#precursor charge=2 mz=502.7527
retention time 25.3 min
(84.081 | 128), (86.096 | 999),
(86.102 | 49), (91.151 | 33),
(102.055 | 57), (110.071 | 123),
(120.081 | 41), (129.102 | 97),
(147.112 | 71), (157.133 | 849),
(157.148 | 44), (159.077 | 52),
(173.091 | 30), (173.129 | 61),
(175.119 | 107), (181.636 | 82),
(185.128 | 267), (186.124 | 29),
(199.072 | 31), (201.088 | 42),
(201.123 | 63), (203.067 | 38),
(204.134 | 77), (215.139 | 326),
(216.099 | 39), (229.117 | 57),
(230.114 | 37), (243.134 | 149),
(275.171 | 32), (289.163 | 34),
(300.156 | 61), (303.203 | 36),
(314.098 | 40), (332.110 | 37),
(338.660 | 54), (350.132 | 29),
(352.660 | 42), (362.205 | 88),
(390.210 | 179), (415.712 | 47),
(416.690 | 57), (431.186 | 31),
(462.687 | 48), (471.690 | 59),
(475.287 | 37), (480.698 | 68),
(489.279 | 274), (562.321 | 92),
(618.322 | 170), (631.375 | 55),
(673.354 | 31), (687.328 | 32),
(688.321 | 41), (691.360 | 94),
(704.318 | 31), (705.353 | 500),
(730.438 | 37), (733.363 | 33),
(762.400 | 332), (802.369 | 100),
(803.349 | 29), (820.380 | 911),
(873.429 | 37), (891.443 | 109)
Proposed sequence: ALDSEVTNR (0.99)
Calculated monoisotopic mass: 1003.4934 Da
Cleavages seen: 7 of 8
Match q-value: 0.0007
Precursor neutral mass: 1003.491 Da
Specificity: one end was not made by the enzyme
Peak identities:
(84.081 | 128) = none, (86.096 | 999) = Imm-L/I,
(86.102 | 49) = none, (91.151 | 33) = none,
(102.055 | 57) = Imm-E, (110.071 | 123) = none,
(120.081 | 41) = none, (129.102 | 97) = none,
(147.112 | 71) = none, (157.133 | 849) = a2,
(157.148 | 44) = none, (159.077 | 52) = none,
(173.091 | 30) = none, (173.129 | 61) = int(VT-CO),
(175.119 | 107) = y1, (181.636 | 82) = none,
(185.128 | 267) = b2, (186.124 | 29) = none,
(199.072 | 31) = none, (201.088 | 42) = none,
(201.123 | 63) = int(VT), (203.067 | 38) = int(DS),
(204.134 | 77) = none, (215.139 | 326) = none,
(216.099 | 39) = int(TN), (229.117 | 57) = int(LD),
(230.114 | 37) = none, (243.134 | 149) = none,
(275.171 | 32) = none, (289.163 | 34) = y2,
(300.156 | 61) = b3, (303.203 | 36) = none,
(314.098 | 40) = int(DSE-H2O), (332.110 | 37) = int(DSE),
(338.660 | 54) = none, (350.132 | 29) = none,
(352.660 | 42) = none, (362.205 | 88) = none,
(390.210 | 179) = y3, (415.712 | 47) = none,
(416.690 | 57) = none, (431.186 | 31) = none,
(462.687 | 48) = none, (471.690 | 59) = none,
(475.287 | 37) = none, (480.698 | 68) = none,
(489.279 | 274) = y4, (562.321 | 92) = none,
(618.322 | 170) = y5, (631.375 | 55) = none,
(673.354 | 31) = none, (687.328 | 32) = none,
(688.321 | 41) = y6-NH3, (691.360 | 94) = none,
(704.318 | 31) = none, (705.353 | 500) = y6,
(730.438 | 37) = none, (733.363 | 33) = none,
(762.400 | 332) = none, (802.369 | 100) = y7-H2O,
(803.349 | 29) = y7-NH3, (820.380 | 911) = y7,
(873.429 | 37) = none, (891.443 | 109) = none

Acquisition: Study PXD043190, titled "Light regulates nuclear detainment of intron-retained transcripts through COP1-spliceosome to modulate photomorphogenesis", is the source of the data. The origin of the sample is Arabidopsis thaliana. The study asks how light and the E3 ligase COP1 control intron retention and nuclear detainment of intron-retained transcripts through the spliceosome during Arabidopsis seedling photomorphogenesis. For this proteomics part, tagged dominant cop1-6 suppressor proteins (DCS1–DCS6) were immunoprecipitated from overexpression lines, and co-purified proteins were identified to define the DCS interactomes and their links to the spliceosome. The sample: genotype: DCS2 overexpression (YFP tag); treatment: immunoprecipitation bait DCS2 (YFP tag). The proteins underwent trypsin digestion. The mass spectrometer used was Orbitrap Fusion, with HCD as the fragmentation method.